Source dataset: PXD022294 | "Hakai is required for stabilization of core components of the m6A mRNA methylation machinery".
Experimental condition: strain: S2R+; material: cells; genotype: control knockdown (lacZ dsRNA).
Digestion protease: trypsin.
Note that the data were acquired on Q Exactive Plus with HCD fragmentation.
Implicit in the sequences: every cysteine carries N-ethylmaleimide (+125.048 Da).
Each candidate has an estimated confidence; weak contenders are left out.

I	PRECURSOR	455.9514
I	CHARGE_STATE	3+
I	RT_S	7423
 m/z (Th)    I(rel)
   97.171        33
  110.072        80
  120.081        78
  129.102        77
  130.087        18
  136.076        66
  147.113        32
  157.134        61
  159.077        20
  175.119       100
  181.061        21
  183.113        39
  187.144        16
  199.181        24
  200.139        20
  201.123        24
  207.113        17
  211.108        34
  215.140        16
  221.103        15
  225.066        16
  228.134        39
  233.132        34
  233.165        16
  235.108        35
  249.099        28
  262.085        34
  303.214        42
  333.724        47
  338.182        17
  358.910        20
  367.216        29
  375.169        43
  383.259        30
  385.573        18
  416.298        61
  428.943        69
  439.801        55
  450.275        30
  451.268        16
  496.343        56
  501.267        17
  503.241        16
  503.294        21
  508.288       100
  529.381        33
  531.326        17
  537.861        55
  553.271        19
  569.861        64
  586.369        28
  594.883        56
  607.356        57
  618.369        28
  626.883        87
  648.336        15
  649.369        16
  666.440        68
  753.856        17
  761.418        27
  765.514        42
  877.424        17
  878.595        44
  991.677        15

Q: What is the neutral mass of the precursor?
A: The neutral mass is 1364.832 Da, from (m/z − 1.00728) × 3.

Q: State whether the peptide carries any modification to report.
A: Yes, it is modified: oxidation on M3.

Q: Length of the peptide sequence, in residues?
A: Residue count: 11.

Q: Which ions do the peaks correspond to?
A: 175.119 (y1); 303.214 (y2); 416.298 (y3); 529.381 (y4); 666.440 (y5); 333.724 (y5++); 765.514 (y6); 383.259 (y6++); 878.595 (y7); 439.801 (y7++); 991.677 (y8); 496.343 (y8++); 569.861 (y9++); 626.883 (y10++); 228.134 (b2); 375.169 (b3); 537.861 (y9-CH4SO++); 594.883 (y10-CH4SO++); 618.369 (y10-NH3++); 211.108 (b2-NH3); 200.139 (a2); 450.275 (precursor-NH3+++); 262.085 (NM[Oxidation] internal); 110.072 (imm(H))

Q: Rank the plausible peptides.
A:
1. LNM[Oxidation]ILVHILKR - 0.99

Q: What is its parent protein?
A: Exportin-1 (emb, Q9TVM2), residues 127 to 137.

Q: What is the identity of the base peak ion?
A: m/z 175.119 = y1; the last residue (R), charge 1+.

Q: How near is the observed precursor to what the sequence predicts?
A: With a calculated m/z of 455.9515, the error comes to -0.2 ppm.

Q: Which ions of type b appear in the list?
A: b2 and b3.